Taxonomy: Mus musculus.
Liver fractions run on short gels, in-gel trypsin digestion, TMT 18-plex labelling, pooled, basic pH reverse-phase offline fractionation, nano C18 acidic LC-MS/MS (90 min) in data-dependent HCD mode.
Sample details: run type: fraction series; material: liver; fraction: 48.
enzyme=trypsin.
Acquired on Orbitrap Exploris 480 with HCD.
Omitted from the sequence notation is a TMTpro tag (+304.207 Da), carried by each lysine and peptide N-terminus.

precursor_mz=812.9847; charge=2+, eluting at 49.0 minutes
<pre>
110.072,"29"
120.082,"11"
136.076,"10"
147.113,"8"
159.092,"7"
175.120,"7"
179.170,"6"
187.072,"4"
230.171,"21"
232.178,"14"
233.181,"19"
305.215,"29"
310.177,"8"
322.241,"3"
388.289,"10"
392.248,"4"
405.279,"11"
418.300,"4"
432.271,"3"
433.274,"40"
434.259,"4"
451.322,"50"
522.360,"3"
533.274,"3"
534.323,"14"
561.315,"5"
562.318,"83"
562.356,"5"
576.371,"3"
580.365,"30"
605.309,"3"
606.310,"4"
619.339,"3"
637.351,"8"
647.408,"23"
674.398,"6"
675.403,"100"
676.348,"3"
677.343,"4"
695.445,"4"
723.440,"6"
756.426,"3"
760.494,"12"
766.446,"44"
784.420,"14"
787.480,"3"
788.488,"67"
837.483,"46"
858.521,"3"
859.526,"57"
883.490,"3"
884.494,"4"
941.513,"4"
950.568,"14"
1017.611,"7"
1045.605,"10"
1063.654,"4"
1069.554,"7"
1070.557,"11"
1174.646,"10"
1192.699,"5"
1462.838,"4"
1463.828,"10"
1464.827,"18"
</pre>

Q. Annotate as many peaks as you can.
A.
mz,ion
159.092,W immonium
305.215,whole tag
405.279,a1
433.274,b1
451.322,y1
534.323,a2
562.318,b2
562.356,y2-H2O
580.365,y2
647.408,a3
675.403,b3
760.494,a4
766.446,y3
788.488,b4
837.483,y4
859.526,b5
950.568,y5
1017.611,a6
1045.605,b6
1063.654,y6
1174.646,b7
1192.699,y7

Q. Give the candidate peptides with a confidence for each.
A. QELIAWEK
Confidence in the match: almost certain